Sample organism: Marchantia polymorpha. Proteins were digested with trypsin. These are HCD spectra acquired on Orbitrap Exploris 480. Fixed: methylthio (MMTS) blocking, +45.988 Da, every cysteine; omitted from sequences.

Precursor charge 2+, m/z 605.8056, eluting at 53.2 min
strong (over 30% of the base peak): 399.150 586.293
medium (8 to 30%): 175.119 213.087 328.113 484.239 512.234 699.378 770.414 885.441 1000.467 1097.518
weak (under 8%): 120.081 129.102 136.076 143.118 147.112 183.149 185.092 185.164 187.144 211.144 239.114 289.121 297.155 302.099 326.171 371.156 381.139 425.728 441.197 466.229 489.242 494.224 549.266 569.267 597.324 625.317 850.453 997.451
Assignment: LPDDAIPAQDR (high, 99%)
Molecular formula: C51H83N15O19; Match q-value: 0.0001; Precursor neutral mass: 1209.597 Da
Fragment annotation: 586.293 is y5; 399.150 is internal PDDA; 1000.467 is y9; 328.113 is internal PDD; 885.441 is y8; 484.239 is a5; 770.414 is y7; 512.234 is b5; 699.378 is y6; 175.119 is y1; 213.087 is internal PD; 1097.518 is y10; 183.149 is a2; 549.266 is y10 2+; 597.324 is a6; 569.267 is y5-NH3; 185.092 is internal PD-CO; 441.197 is b4; 211.144 is b2; 302.099 is internal DDA; 489.242 is y4; 326.171 is b3; 625.317 is b6; 297.155 is internal PAQ; 494.224 is b5-H2O